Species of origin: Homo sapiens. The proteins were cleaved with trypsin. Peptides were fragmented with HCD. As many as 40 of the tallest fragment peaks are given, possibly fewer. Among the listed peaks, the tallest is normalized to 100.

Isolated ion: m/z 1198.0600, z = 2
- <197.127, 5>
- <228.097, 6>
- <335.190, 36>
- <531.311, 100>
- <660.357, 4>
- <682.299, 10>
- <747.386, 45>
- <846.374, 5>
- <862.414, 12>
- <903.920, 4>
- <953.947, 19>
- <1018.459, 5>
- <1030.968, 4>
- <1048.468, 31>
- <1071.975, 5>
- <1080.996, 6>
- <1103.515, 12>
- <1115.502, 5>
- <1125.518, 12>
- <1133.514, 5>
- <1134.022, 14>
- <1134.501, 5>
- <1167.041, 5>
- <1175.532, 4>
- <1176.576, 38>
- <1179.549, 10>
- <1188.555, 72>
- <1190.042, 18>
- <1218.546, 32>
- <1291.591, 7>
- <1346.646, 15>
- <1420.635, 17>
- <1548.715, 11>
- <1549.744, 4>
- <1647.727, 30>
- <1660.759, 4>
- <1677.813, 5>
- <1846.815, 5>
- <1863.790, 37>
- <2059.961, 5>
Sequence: GSTIETEQKEDKGEDSEPVTSK picked at isotope +1
Match probability: 90%
Molecular formula: C97H160N26O44
Matched intensity: 86%
Backbone bonds with an ion: 14 of 21
Measured neutral mass: 2394.105 Da (M+1 peak)
Order taken from the database: G1-S2, T3-I4, T6-Q8, G13-E14, P18-V19, S21-K22
Peaks accounted for: {"y3": 335.190, "y5": 531.311, "y6": 660.357, "y7": 747.386, "y8": 862.414, "y10": 1048.468, "y11": 1176.576, "y12": 1291.591, "y13": 1420.635, "y14": 1548.715, "y17^2+": 953.947, "y18^2+": 1018.459, "y20^2+": 1125.518, "b8": 846.374, "b10": 1103.515, "b11": 1218.546, "b12": 1346.646, "b15": 1647.727, "b17": 1863.790, "b19": 2059.961, "b20^2+": 1080.996, "b3-H2O": 228.097, "b17-NH3": 1846.815, "b20-H2O^2+": 1071.975, "b21-H2O^2+": 1115.502, "precursor-H2O^2+": 1188.555, "int PV": 197.127}